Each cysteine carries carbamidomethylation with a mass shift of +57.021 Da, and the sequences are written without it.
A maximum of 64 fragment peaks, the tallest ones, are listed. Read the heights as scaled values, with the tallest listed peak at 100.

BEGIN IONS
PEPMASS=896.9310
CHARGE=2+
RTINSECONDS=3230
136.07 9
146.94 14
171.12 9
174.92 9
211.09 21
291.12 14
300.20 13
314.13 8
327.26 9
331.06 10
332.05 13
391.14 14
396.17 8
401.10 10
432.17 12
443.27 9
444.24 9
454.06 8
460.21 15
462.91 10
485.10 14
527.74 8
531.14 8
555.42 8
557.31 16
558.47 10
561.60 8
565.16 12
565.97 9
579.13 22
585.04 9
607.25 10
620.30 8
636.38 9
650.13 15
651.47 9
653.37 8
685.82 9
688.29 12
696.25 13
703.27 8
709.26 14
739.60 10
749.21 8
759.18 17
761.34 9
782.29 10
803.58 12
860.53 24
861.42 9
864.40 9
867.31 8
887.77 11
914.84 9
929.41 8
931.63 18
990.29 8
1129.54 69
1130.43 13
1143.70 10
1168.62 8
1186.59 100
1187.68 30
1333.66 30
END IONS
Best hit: unknown
Neutral mass: 1791.847 Da

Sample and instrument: The digest was prepared with trypsin. Precursors were fragmented using HCD; instrument: Orbitrap Fusion. Fragment tolerance: 0.5 m/z.